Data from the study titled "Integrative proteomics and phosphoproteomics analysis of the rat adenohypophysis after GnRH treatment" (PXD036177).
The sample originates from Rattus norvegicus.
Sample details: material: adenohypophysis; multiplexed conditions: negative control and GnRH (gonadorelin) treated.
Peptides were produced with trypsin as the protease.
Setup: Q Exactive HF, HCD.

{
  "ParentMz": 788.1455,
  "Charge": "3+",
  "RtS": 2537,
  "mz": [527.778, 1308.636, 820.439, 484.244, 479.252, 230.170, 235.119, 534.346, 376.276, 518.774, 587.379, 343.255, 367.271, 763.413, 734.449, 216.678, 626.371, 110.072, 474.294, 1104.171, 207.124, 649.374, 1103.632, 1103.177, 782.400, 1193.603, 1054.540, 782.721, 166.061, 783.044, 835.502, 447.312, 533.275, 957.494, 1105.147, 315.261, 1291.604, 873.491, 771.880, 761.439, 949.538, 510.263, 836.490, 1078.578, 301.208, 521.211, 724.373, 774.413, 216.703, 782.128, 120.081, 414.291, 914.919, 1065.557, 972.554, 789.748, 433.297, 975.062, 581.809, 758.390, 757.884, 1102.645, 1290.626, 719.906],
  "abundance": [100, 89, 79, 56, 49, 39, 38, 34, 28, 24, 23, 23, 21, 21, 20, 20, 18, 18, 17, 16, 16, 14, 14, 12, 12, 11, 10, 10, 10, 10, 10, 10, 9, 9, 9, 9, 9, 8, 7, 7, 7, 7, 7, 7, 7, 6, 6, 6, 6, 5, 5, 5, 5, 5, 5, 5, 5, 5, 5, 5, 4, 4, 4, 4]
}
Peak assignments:
376.276,y1 +K(+229.16)
367.271,y2^2+ +K(+229.16)
975.062,y14^2+
301.208,b1 +(+229.16)-A
414.291,b2 +I
774.413,b6
873.491,b7 +V
972.554,b8 +V
230.170,tag ion
Interpretation: (+229.16)-AISESGVVLTTNLDK(+229.16)K(+229.16)
Confidence: probable
PTMs: a TMT 6/10/11-plex tag on the N-terminus, a TMT 6/10/11-plex tag on K15 and a TMT 6/10/11-plex tag on K16
Molecular formula: C96[13C]12H187N22[15N]3O32
Monoisotopic mass: 2361.4088 Da
Mass error: +2.5 ppm
Matched intensity: 12%
Cleavages seen: 7 of 15
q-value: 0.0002
Protein: Carboxylesterase 1C (Ces1c, P10959)
Organism: Rattus norvegicus
Stretches of unproven order: S3-G6, L9-D14
Apparently also in the isolation window: (+229.16)-IMLFTNEDDPHGNDSAK(+229.16), charge 3, m/z 788.07; its peaks: y2 447.312, b2 474.294, y3 534.346, b3 587.379, y4 649.374, b4 734.449, y5 763.413, y6 820.439, b6 949.538, y7 957.494, b7 1078.578, b8 1193.603, b9 1308.636